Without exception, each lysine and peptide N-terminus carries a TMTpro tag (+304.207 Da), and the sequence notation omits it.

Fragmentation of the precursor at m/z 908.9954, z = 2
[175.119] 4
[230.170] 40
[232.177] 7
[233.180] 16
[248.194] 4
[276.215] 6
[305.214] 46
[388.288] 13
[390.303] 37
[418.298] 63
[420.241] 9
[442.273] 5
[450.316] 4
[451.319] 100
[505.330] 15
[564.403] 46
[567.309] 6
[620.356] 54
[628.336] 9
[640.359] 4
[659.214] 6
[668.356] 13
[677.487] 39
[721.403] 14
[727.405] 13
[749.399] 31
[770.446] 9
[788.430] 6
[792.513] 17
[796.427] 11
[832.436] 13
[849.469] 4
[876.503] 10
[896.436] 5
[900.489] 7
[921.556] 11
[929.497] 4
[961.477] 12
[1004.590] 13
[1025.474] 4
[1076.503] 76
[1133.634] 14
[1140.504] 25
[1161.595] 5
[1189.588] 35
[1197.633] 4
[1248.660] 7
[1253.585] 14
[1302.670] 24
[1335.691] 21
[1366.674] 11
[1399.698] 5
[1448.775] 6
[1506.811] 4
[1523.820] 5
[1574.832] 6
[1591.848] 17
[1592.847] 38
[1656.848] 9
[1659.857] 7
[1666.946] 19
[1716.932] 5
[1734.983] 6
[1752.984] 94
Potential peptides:
1. ISDEM(+15.99)EDIIK 0.99
PTMs: oxidation on M5; Calculated monoisotopic mass: 1815.9785 Da; Intensity explained: 64%; Backbone bonds with an ion: 9 of 9; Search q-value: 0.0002; Taxon: Mus musculus; Measured neutral mass: 1815.976 Da; Order not fixed by the main ion series: none
Peak labels: 451.319 y1+, 564.403 y2+, 677.487 y3+, 792.513 y4+, 921.556 y5+, 1197.633 y7+, 1399.698 y9+, 418.298 b1+, 505.330 b2+, 620.356 b3+, 749.399 b4+, 896.436 b5+, 1025.474 b6+, 1140.504 b7+, 1253.585 b8+, 1366.674 b9+, 1004.590 y6-CH4SO+, 1133.634 y7-CH4SO+, 1248.660 y8-CH4SO+, 1335.691 y9-CH4SO+, 832.436 b5-CH4SO+, 961.477 b6-CH4SO+, 1076.503 b7-CH4SO+, 1189.588 b8-CH4SO+, 1302.670 b9-CH4SO+, 390.303 a1+, 721.403 a4+, 900.489 prec-NH3++, 305.214 tag ion

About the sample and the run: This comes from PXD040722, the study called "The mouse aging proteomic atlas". The sample is from Mus musculus. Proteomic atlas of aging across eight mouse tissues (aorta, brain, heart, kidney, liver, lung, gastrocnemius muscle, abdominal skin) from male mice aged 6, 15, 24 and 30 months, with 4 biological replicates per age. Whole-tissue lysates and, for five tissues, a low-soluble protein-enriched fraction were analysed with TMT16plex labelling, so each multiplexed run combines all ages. The sample: strain: C57BL/6J; genotype: wild type; mixed in run: ages 6, 15, 24 and 30 months. For digestion, trypsin was used. MS used: Orbitrap Fusion Lumos.